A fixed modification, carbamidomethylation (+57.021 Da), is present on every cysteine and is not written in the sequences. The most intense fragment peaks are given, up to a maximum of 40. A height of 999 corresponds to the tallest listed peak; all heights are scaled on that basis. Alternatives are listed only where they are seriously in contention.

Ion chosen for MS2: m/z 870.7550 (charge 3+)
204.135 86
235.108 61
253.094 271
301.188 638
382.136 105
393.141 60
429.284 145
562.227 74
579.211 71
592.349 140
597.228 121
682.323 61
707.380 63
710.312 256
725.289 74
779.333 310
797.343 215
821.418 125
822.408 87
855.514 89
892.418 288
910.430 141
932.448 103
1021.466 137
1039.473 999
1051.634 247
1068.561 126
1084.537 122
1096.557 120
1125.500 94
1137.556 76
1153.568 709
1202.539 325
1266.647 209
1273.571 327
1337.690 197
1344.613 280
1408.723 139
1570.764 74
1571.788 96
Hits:
- DHEGSALSLEYAALGFQNDYKPGK (confidence 95%)
Chemical formula: C116H172N30O39; Theoretical neutral mass: 2609.2398 Da; Intensity explained: 83%; Backbone bonds with an ion: 17 of 23; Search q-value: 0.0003; Taxon: Streptomyces rimosus
Fragment matches:
204.135 86 y(2)
235.108 61 internal YA
253.094 271 b(2)
301.188 638 y(3)
382.136 105 b(3)
393.141 60 internal NDY
429.284 145 y(4)
562.227 74 ?
579.211 71 ?
592.349 140 y(5)
597.228 121 b(6)
682.323 61 ?
707.380 63 y(6)
710.312 256 b(7)
725.289 74 ?
779.333 310 b(8)-H2O
797.343 215 b(8)
821.418 125 y(7)
822.408 87 ?
855.514 89 ?
892.418 288 b(9)-H2O
910.430 141 b(9)
932.448 103 y(8)-NH3
1021.466 137 b(10)-H2O
1039.473 999 b(10)
1051.634 247 ?
1068.561 126 ?
1084.537 122 ?
1096.557 120 ?
1125.500 94 ?
1137.556 76 ?
1153.568 709 y(10)
1202.539 325 b(11)
1266.647 209 y(11)
1273.571 327 b(12)
1337.690 197 y(12)
1344.613 280 b(13)
1408.723 139 y(13)
1570.764 74 ?
1571.788 96 y(14)

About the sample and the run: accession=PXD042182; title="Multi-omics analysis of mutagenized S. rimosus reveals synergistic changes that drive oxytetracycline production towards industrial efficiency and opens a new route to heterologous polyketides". The sample is from Streptomyces rimosus subsp. rimosus. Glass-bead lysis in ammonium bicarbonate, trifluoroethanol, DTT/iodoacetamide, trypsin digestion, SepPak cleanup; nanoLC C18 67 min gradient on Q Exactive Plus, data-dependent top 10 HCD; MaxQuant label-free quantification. Peptides were generated by digestion with trypsin. Where isotope peaks gave a fragment's charge, it was converted to its singly charged m/z.